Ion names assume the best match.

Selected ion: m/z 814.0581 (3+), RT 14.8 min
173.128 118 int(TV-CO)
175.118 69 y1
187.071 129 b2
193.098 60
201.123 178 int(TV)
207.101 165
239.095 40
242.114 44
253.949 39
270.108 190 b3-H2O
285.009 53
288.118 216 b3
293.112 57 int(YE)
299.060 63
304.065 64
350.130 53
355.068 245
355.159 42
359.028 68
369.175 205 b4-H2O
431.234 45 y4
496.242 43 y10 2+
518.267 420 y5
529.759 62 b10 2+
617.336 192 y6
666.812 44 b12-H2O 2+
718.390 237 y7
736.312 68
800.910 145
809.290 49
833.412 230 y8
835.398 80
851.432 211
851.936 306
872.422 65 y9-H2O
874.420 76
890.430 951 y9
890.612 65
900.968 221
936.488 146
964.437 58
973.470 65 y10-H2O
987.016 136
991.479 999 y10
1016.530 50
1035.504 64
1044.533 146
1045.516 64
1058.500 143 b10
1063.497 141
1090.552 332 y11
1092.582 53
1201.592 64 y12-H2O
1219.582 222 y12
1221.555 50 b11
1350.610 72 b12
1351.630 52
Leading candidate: DATVEKTQQGYEVTGDTVSNAAR
How sure: 0.99
Chemical formula: C100H162N30O41
Calculated monoisotopic mass: 2439.1514 Da
Bond coverage: 13 of 22
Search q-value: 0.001
Precursor neutral mass: 2439.152 Da
Residues whose order the peaks leave open: D1-A2, V4-G10, N20-A22

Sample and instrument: Protein digestion was performed with trypsin. How were the spectra acquired? On Q Exactive HF, using HCD.